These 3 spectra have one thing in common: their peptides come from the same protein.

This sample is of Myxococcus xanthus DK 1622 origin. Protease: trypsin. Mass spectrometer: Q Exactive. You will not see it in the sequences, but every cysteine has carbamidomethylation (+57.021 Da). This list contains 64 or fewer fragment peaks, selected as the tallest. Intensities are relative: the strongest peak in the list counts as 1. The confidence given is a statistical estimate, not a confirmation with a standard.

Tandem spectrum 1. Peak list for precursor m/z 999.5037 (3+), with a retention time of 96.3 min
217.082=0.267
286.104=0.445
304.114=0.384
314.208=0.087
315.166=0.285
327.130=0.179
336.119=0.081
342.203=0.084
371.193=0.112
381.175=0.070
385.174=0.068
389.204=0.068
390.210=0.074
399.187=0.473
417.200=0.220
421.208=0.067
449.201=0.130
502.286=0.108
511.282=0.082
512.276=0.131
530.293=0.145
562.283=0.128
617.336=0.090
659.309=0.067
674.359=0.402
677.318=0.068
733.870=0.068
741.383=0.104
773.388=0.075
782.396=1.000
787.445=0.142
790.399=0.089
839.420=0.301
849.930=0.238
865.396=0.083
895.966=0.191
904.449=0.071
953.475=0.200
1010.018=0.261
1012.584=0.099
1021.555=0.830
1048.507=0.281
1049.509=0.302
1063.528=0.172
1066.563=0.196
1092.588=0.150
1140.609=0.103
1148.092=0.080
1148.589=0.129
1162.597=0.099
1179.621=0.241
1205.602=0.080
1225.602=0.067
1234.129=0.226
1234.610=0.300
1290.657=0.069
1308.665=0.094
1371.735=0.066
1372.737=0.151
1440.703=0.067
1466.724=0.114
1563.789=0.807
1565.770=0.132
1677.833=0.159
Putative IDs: {"SESLLGDYLLDLNPGTESAPHLGSGGQIR": "almost certain, 99%"}
Peak annotations:
- 782.396: y16²⁺
- 1021.555: y10
- 1563.789: y16
- 399.187: b4-H2O
- 286.104: b3-H2O
- 674.359: y7
- 304.114: b3
- 839.420: y17²⁺
- 315.166: internal LGSG
- 217.082: b2
- 1010.018: y20²⁺
- 1179.621: y12
- 417.200: b4
- 953.475: y19²⁺
- 1066.563: y21²⁺
- 895.966: y18²⁺
- 1677.833: y17
- 1092.588: y11
- 787.445: y8
- 512.276: b5-H2O
- 449.201: internal LGDY
- 1148.589: y22²⁺ M+1
- 1466.724: y15
- 1162.597: y12-NH3
- 1308.665: y13
- 617.336: y6
- 314.208: internal SLL
- 342.203: internal LLD
- 865.396: b8
- 511.282: y10²⁺
- 336.119: internal GDY
- 1148.092: y22²⁺
- 1205.602: y23²⁺
- 773.388: y16-H2O²⁺
- 1290.657: y25²⁺
- 733.870: y15²⁺
- 385.174: internal PGTE
- 389.204: a4
- 1225.602: b24-NH3²⁺

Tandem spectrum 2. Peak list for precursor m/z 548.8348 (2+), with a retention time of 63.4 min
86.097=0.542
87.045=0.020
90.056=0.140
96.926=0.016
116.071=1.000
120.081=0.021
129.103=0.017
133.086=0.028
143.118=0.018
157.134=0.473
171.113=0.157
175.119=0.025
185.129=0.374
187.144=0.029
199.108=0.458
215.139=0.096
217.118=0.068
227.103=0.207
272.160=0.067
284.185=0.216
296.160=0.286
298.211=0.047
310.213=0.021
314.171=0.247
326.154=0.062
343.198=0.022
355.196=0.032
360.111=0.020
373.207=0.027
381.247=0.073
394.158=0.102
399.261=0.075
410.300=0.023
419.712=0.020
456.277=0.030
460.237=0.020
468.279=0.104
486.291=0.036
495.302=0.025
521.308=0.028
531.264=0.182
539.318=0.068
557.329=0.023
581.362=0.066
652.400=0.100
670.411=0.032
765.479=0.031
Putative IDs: {"AILTLTGIPTP": "almost certain, 99%"}
Peak annotations:
- 116.071: y1
- 86.097: imm(L/I)
- 157.134: a2
- 199.108: y2-H2O
- 185.129: b2
- 296.160: y3-H2O
- 314.171: y3
- 171.113: internal GI
- 652.400: b7-H2O
- 215.139: internal LT
- 399.261: b4
- 381.247: b4-H2O
- 217.118: y2
- 272.160: internal LTG
- 298.211: b3
- 670.411: b7
- 765.479: b8-H2O
- 187.144: internal LT-CO
- 373.207: internal TLTG
- 143.118: internal GI-CO

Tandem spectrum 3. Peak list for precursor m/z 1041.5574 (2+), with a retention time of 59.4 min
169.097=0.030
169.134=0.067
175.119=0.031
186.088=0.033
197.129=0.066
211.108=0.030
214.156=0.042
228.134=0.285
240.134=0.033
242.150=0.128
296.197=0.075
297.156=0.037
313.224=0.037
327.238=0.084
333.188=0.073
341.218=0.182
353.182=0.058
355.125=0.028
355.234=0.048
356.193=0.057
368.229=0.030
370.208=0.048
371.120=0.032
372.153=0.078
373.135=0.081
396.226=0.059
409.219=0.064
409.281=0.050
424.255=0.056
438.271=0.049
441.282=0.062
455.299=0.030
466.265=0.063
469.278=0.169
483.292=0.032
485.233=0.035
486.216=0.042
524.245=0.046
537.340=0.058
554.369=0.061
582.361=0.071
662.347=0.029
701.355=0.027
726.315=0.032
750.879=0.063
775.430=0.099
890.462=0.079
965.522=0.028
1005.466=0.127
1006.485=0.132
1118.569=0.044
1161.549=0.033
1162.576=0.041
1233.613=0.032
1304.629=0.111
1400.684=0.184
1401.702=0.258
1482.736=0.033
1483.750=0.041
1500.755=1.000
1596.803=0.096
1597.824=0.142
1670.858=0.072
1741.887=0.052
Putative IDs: {"VQIAGIPVGEIDDISLEGTR": "almost certain, 99%"}
Peak annotations:
- 1500.755: y14
- 228.134: b2
- 341.218: b3
- 469.278: b5
- 242.150: internal QI
- 1304.629: y12
- 775.430: y7
- 1596.803: y15-NH3
- 890.462: y8
- 333.188: y3
- 1670.858: y16
- 582.361: b6
- 169.134: internal PV-CO
- 197.129: internal PV
- 750.879: y14²⁺
- 441.282: a5
- 554.369: a6
- 1741.887: y17
- 370.208: internal QIAG
- 355.234: internal IAGI
- 1118.569: y10
- 214.156: internal QI-CO
- 1483.750: y14-H2O M+1
- 313.224: a3
- 1482.736: y14-H2O
- 175.119: y1
- 211.108: b2-NH3
- 662.347: y6

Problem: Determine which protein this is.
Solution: Mce family protein (MXAN_3719, Q1D618).

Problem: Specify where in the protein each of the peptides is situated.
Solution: VQIAGIPVGEIDDISLEGTR (57-76), SESLLGDYLLDLNPGTESAPHLGSGGQIR (99-127), AILTLTGIPTP (499-509).

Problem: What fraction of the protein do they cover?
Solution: Together they cover 60 out of 509 residues (12%).